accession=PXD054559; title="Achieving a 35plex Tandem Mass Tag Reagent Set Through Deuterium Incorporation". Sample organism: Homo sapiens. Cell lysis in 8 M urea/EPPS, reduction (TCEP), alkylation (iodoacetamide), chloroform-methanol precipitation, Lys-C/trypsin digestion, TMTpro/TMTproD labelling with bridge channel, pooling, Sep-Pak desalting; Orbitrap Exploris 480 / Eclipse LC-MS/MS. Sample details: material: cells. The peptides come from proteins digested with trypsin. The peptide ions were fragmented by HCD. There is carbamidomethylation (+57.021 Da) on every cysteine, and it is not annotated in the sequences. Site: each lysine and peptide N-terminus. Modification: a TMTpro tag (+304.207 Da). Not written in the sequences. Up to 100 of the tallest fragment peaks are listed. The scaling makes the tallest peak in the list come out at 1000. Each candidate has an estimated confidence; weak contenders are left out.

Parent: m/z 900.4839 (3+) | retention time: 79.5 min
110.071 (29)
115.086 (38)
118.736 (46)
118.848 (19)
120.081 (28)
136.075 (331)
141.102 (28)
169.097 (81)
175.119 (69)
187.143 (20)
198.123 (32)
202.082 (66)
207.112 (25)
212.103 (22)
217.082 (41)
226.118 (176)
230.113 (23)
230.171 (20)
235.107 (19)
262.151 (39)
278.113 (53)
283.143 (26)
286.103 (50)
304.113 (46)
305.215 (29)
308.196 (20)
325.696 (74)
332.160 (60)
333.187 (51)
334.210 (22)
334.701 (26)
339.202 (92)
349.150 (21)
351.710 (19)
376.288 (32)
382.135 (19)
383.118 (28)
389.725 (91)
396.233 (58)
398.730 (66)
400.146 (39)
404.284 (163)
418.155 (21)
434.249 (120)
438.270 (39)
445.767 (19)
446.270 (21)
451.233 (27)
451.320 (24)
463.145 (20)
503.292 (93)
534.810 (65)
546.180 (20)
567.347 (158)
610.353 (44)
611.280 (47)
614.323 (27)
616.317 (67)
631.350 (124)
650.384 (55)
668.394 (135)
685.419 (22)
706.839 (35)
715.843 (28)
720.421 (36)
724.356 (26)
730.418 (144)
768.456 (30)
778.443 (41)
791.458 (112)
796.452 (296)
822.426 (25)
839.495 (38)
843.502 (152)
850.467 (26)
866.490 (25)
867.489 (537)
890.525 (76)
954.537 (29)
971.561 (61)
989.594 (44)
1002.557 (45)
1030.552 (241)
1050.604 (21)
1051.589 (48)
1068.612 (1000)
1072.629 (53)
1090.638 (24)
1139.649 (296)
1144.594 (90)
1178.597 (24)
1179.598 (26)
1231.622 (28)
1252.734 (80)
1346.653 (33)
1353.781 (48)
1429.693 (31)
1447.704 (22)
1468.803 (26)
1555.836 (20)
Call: VYTQAYNSDTLAPQLVQGLASR (0.99)
Molecular formula: C113[13C]7H192N30[15N]2O38
Monoisotopic mass: 2698.4251 Da
Matched intensity: 77%
Backbone bonds with an ion: 21 of 21
From protein: E3 ubiquitin-protein ligase HERC2 (HERC2, O95714)
Location: 472-493
Taxon: Homo sapiens
Measured neutral mass: 2698.430 Da
Order not fixed by the main ion series: none
Assigned peaks: 136.075 = imm. Y, 141.102 = int(AP-CO), 169.097 = int(AP), 175.119 = y1, 198.123 = int(PQ-CO), 202.082 = int(NS), 207.112 = int(AY-CO), 212.103 = int(TQ-H2O), 217.082 = int(DT), 226.118 = int(PQ), 230.113 = int(TQ), 235.107 = int(AY), 262.151 = y2, 278.113 = int(YN), 286.103 = int(SDT-H2O), 304.113 = int(SDT), 305.215 = cleaved tag, 333.187 = y3, 339.202 = int(PQL), 349.150 = int(AYN), 376.288 = a1, 404.284 = b1, 418.155 = int(NSDT), 438.270 = int(PQLV), 446.270 = y4, 503.292 = y5, 534.810 = y10 2+, 567.347 = b2, 614.323 = y6-NH3, 631.350 = y6, 650.384 = b3-H2O, 668.394 = b3, 730.418 = y7, 768.456 = a4, 778.443 = b4-H2O, 796.452 = b4, 839.495 = a5, 843.502 = y8, 850.467 = b5-NH3, 867.489 = b5, 954.537 = y9-NH3, 971.561 = y9, 1002.557 = a6, 1030.552 = b6, 1050.604 = y10-H2O, 1051.589 = y10-NH3, 1068.612 = y10, 1139.649 = y11, 1144.594 = b7, 1231.622 = b8, 1252.734 = y12, 1346.653 = b9, 1353.781 = y13, 1429.693 = b10-H2O, 1447.704 = b10, 1468.803 = y14, 1555.836 = y15